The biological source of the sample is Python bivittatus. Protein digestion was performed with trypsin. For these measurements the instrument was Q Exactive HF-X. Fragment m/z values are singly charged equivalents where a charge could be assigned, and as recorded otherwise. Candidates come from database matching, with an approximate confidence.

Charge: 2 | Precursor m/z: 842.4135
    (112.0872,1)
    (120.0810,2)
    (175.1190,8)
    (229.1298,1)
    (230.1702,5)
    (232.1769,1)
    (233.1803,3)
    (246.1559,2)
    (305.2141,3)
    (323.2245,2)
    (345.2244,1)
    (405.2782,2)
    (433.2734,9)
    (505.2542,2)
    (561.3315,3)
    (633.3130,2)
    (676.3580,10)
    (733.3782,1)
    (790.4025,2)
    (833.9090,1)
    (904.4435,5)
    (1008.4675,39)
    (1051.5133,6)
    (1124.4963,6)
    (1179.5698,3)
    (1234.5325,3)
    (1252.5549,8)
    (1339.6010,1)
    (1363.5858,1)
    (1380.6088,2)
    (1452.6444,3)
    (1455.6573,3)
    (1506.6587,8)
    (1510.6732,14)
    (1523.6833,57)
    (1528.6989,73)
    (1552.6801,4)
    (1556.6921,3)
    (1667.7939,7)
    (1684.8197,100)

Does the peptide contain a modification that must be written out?
Yes, this peptide has a TMTpro tag on the N-terminus and carbamidomethylation on C9.

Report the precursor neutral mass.
M = (m/z − 1.00728) × 2 = 1682.812 Da.

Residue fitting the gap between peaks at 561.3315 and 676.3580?
The residue matching the gap of 115.0265 is aspartate (D), residue mass 115.0269.

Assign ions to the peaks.
y1 (175.12), y2 (246.16), y3 (345.22), y4 (505.25), y5 (633.31), y9 (1008.47), b1 (433.27), b2 (561.33), b3 (676.36), b4 (733.38), b5 (790.40), b6 (904.44), b7 (1051.51), b8 (1179.57), b9 (1339.60), y2-NH3 (229.13), y11-NH3 (1234.53), a1 (405.28), imm R-NH3 (112.09), imm F (120.08), whole tag (305.21)

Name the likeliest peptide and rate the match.
[+304.2071]-QQDGGNFQC[+57.0215]VAR
Est. probability: 99%